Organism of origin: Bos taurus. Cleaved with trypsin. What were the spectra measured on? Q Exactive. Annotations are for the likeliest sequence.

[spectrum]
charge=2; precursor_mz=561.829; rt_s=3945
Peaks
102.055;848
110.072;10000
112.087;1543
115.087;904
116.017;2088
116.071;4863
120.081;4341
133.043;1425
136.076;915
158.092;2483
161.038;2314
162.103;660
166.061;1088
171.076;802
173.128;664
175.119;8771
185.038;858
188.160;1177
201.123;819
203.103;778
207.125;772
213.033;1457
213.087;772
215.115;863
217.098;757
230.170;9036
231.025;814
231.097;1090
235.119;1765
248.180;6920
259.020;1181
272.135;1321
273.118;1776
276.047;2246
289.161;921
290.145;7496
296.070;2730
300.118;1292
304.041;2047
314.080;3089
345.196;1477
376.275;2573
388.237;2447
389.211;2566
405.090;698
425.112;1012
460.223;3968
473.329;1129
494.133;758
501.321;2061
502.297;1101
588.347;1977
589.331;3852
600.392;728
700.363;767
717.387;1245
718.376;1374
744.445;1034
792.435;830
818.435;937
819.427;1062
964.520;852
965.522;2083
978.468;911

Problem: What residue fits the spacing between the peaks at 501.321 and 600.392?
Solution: The separation is 99.071, consistent with valine (V) at residue mass 99.068.

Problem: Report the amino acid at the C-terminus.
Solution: Arginine (R).

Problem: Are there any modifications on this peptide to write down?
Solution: Yes. Modification entry: a TMT 6/10/11-plex tag on the N-terminus.

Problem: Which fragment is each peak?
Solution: 112.087 R-NH3 immonium; 120.081 F immonium; 158.092 y1-NH3; 175.119 y1; 215.115 y2-NH3; 230.170 whole tag; 388.237 b2; 473.329 a3; 501.321 b3; 600.392 b4; 744.445 b6; 792.435 y8

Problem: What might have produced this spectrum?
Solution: (tmt)-TGIVSGFGR
Confidence in the match: 99%
Could also be: none

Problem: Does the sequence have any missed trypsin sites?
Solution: No.

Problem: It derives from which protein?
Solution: Coagulation factor X (F10, P00743), residues 357 to 365; the same sequence is also encoded elsewhere (other genes: 1).

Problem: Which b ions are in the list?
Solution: b2, b3, b4 and b6.